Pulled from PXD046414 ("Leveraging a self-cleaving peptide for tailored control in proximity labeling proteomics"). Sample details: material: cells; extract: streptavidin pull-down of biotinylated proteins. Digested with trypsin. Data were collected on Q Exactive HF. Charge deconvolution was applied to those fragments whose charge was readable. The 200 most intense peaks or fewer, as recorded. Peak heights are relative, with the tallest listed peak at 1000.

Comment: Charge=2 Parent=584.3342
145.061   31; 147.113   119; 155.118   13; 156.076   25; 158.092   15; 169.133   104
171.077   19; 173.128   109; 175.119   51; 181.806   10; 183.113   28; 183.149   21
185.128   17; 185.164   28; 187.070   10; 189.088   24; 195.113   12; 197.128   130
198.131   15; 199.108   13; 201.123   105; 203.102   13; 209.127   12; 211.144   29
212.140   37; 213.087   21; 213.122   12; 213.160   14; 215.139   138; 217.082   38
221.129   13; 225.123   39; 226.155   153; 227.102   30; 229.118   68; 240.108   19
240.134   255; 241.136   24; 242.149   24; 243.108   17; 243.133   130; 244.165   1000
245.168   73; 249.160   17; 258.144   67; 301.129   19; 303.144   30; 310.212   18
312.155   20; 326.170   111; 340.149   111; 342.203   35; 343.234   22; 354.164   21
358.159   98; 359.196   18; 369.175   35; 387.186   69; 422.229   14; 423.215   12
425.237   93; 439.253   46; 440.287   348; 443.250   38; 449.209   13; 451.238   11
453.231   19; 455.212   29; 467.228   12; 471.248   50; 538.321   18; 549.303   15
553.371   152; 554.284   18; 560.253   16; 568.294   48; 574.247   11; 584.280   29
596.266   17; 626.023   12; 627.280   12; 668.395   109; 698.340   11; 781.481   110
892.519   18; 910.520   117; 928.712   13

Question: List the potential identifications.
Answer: GSIEIDIPVPK
How sure: secure, 99%

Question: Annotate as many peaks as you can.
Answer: {"147.113": "y1", "244.165": "y2", "343.234": "y3", "440.287": "y4", "553.371": "y5", "668.395": "y6", "781.481": "y7", "910.520": "y8", "145.061": "b2", "258.144": "b3", "387.186": "b4", "226.155": "y2-H2O", "892.519": "y8-H2O", "240.134": "b3-H2O", "369.175": "b4-H2O", "169.133": "internal PV-CO", "173.128": "internal SI-CO", "183.113": "internal SI-H2O", "183.149": "internal IP-CO", "197.128": "internal PV", "201.123": "internal SI", "211.144": "internal IP", "215.139": "internal IE-CO", "225.123": "internal IE-H2O", "229.118": "internal ID", "243.133": "internal IE", "310.212": "internal IPV", "326.170": "internal DIP", "340.149": "internal EID-H2O", "342.203": "internal IDI", "358.159": "internal EID", "425.237": "internal DIPV", "439.253": "internal IDIP", "443.250": "internal SIEI", "471.248": "internal IEID", "198.131": "internal PV M+1", "241.136": "b3-H2O M+1", "245.168": "y2 M+1"}